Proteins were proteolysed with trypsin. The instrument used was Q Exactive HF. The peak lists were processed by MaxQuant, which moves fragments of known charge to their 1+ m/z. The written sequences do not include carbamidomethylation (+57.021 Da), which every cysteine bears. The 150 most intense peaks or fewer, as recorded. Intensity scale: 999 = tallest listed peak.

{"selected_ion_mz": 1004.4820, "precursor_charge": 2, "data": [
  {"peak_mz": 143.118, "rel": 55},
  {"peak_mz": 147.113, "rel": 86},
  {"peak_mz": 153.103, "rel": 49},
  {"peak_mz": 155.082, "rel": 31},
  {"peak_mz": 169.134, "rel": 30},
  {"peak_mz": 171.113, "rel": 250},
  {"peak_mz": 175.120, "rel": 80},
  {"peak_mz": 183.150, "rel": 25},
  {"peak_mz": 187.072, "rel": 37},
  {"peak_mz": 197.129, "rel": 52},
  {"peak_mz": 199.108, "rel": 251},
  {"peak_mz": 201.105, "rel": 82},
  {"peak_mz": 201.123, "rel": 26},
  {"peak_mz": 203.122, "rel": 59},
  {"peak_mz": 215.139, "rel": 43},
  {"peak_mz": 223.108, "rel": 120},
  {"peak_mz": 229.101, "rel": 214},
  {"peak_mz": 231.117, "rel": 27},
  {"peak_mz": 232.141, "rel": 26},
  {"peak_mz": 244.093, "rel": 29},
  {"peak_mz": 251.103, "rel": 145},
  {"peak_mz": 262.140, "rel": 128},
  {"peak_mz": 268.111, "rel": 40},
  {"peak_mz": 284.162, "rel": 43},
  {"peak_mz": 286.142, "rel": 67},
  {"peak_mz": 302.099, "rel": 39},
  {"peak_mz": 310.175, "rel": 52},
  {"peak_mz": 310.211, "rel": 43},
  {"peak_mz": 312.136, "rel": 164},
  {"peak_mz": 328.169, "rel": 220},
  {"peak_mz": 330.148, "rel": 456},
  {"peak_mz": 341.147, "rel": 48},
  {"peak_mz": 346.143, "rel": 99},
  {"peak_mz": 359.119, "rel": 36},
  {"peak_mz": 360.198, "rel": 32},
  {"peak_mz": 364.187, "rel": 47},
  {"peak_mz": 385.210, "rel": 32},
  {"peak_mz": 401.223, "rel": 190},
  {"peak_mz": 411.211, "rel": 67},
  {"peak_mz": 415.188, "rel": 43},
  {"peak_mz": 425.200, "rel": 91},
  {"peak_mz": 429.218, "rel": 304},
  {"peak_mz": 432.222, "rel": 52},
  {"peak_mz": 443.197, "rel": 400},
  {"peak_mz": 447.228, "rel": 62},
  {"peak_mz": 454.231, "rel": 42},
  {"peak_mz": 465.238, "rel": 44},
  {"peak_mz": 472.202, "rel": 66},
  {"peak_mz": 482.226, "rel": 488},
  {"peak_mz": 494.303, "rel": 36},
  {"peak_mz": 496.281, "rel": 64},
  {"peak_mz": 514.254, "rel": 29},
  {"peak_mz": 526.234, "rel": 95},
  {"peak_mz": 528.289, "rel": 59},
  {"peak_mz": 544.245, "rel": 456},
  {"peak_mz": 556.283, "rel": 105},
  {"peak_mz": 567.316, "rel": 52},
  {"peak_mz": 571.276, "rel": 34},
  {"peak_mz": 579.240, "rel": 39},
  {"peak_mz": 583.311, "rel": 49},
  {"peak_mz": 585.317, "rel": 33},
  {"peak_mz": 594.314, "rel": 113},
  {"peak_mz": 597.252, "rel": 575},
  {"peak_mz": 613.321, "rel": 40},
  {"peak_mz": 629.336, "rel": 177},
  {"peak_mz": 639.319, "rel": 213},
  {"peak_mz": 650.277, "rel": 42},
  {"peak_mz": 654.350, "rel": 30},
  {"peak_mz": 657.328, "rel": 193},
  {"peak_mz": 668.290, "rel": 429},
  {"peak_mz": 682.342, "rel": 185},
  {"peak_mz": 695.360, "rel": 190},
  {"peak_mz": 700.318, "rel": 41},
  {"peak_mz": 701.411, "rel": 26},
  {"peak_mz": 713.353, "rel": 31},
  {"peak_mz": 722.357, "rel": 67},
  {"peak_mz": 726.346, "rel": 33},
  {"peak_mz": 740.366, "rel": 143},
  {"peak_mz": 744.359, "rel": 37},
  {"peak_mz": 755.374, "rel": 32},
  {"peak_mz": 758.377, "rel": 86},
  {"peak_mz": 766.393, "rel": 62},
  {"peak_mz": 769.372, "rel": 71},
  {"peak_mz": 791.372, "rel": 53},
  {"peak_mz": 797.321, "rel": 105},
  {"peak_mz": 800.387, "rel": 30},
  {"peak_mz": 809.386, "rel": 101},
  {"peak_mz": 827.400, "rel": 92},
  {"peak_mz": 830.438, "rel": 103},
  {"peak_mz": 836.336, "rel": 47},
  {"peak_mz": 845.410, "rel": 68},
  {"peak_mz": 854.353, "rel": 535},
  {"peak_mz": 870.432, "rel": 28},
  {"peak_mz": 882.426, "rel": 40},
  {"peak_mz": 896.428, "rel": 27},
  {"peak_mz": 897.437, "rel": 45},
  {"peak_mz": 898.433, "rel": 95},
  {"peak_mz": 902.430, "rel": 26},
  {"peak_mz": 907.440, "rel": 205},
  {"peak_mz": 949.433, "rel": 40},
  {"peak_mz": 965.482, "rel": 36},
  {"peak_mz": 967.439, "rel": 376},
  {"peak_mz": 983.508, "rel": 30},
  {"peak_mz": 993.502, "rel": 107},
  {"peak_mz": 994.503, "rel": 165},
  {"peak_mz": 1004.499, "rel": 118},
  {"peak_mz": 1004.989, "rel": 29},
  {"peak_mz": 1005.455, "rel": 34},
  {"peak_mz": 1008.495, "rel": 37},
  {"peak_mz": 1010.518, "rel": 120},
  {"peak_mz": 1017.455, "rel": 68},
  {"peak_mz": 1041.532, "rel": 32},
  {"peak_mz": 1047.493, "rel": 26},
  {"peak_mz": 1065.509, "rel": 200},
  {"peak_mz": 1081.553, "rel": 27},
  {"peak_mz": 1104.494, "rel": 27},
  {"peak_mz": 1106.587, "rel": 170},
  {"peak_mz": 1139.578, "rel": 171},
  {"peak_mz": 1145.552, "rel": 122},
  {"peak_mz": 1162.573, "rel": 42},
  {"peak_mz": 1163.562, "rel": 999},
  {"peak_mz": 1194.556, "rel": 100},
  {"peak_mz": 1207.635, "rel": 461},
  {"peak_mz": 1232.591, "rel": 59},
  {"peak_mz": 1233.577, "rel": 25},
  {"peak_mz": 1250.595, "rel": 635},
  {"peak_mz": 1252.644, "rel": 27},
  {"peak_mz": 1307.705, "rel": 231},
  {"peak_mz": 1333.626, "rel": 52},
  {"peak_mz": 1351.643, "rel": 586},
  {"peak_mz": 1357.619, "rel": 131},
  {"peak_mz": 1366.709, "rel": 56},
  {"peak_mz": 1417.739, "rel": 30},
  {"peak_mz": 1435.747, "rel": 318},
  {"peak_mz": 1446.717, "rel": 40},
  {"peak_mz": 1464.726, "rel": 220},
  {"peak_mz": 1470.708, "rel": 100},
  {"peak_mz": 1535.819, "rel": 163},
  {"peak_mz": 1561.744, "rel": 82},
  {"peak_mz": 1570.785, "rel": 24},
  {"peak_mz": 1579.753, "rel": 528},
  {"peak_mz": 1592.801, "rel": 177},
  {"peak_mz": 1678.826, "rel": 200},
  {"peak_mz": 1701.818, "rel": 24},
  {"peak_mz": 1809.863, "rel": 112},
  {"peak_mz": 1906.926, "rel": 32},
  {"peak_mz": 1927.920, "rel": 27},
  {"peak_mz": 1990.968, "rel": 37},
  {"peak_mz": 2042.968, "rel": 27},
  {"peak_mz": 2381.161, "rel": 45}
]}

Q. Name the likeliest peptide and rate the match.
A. TPMVDLTSPVLGEAN[Deamidated]GYDK - 0.99

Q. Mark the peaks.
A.
- 1163.562: y(11)
- 1250.595: y(12)
- 1351.643: y(13)
- 597.252: y(5)
- 854.353: y(8)
- 1579.753: y(15)
- 482.226: y(4)
- 330.148: b(3)
- 544.245: b(5)
- 668.290: y(6)
- 443.197: internal PMVD
- 967.439: y(9)
- 429.218: b(4)
- 199.108: b(2)
- 171.113: a(2)
- 328.169: internal PMV
- 1464.726: y(14)
- 229.101: internal PM
- 639.319: b(6)-H2O
- 1678.826: y(16)
- 657.328: b(6)
- 401.223: a(4)
- 629.336: a(6)
- 312.136: b(3)-H2O
- 740.366: b(7)-H2O
- 262.140: y(2)
- 1145.552: y(11)-H2O
- 1809.863: y(17)
- 556.283: internal PMVDL
- 346.143: internal MVD
- 526.234: b(5)-H2O
- 827.400: b(8)-H2O
- 425.200: y(3)
- 147.113: y(1)
- 758.377: b(7)
- 201.105: internal PM-CO
- 1561.744: y(15)-H2O
- 845.410: b(8)
- 411.211: b(4)-H2O
- 286.142: internal TSP
- 496.281: internal PVLGE
- 1232.591: y(12)-H2O
- 203.122: internal MV-CO
- 197.129: internal PV
- 567.316: internal PVLGEA
- 1333.626: y(13)-H2O
- 215.139: internal LT
- 284.162: internal SPV
- 310.211: internal PVL
- 650.277: y(6)-H2O
- 949.433: y(9)-H2O
- 1446.717: y(14)-H2O
- 579.240: y(5)-H2O
- 187.072: internal GE
- 385.210: internal TSPV
- 1041.532: b(10)
- 1906.926: y(18)
- 169.134: internal PV-CO
- 244.093: internal AN[Deamidated]G
- 231.117: internal MV
- 896.428: y(17)-H2O++
- 1233.577: y(12)-NH3

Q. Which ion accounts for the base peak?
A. m/z 1163.562 corresponds to y(11), i.e. the last 11 residues (PVLGEANGYDK), charge 1+.